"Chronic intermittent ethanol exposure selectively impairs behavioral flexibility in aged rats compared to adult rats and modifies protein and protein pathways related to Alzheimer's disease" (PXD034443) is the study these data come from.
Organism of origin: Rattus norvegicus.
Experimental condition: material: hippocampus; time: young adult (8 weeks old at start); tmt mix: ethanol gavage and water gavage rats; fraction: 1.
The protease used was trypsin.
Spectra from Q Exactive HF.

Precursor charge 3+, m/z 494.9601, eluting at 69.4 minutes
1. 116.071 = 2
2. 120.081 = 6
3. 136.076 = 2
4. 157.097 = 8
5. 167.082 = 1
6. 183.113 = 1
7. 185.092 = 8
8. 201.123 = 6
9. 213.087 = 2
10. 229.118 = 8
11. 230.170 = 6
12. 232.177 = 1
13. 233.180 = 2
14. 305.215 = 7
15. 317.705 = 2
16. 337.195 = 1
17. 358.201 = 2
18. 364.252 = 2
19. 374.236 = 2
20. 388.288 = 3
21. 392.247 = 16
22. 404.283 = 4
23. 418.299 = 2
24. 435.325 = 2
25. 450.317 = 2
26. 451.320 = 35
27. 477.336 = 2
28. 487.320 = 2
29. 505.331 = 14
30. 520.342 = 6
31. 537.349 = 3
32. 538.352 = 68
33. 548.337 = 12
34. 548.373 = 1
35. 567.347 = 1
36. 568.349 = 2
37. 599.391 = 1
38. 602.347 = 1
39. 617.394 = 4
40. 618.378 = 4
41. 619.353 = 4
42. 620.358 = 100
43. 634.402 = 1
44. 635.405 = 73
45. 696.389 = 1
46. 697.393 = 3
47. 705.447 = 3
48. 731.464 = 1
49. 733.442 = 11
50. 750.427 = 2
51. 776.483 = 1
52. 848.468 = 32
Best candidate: (+304.21)-SLDLDPSK(+304.21)
ID confidence: 99%
Modified residues: a TMTpro tag on the N-terminus and a TMTpro tag on K8; Formula: C53[13C]14H113N11[15N]4O21; Calculated monoisotopic mass: 1481.8587 Da; Intensity explained: 85%; Backbone bonds with an ion: 7 of 7; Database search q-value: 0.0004; Protein: 3-ketoacyl-CoA thiolase, mitochondrial (Acaa2, P13437); Species: Rattus norvegicus; Order not fixed by the main ion series: none
Fragment ions: 157.10 internal PS-CO, 167.08 internal PS-H2O, 185.09 internal PS, 201.12 internal LD-CO, 213.09 internal DP, 229.12 internal LD, 305.22 cleaved tag, 364.25 a1, 392.25 b1, 451.32 y1, 477.34 a2, 487.32 b2-H2O, 505.33 b2, 520.34 y2-H2O, 538.35 y2, 602.35 b3-H2O, 617.39 y3-H2O, 618.38 y3-NH3, 620.36 b3, 635.41 y3, 705.45 a4, 733.44 b4, 750.43 y4, 848.47 b5